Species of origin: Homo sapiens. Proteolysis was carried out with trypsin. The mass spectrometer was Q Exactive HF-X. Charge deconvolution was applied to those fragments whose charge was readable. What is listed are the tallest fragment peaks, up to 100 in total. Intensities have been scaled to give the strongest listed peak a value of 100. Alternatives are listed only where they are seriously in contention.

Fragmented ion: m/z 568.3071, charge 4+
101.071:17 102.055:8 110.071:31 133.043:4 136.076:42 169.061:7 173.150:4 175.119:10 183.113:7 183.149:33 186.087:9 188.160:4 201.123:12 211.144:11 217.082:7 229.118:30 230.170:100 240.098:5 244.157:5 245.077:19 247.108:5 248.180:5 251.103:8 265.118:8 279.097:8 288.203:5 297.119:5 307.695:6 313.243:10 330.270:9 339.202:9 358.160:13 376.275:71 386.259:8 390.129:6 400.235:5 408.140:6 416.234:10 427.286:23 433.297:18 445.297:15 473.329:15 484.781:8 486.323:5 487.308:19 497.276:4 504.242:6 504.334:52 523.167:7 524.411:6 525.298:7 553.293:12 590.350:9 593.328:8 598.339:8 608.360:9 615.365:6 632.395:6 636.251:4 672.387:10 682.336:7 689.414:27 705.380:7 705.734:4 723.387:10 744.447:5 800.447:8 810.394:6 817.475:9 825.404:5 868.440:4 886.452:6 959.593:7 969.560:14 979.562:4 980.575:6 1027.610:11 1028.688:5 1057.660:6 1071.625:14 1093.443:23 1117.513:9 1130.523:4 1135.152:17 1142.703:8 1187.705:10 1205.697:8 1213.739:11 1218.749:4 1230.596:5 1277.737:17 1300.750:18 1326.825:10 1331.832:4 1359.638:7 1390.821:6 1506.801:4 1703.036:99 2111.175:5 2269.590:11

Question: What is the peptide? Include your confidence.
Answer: {"IDEYDYSK(tmt)PIQGQQK(tmt)": "99%"}

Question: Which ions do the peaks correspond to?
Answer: {"376.275": "y1", "504.334": "y2", "632.395": "y3", "689.414": "y4", "817.475": "y5", "1027.610": "y7", "229.118": "b2", "358.160": "b3", "636.251": "b5", "486.323": "y2-H2O", "487.308": "y2-NH3", "244.157": "y2-NH3^2+", "615.365": "y3-NH3", "672.387": "y4-NH3", "800.447": "y5-NH3", "201.123": "a2", "339.202": "int PIQ", "390.129": "int DEY-H2O", "408.140": "int DEY", "523.167": "int DEYD", "590.350": "int YSK(tmt)-H2O", "608.360": "int YSK(tmt)", "723.387": "int DYSK(tmt)", "101.071": "Q immonium", "102.055": "E immonium", "136.076": "Y immonium", "230.170": "whole tag"}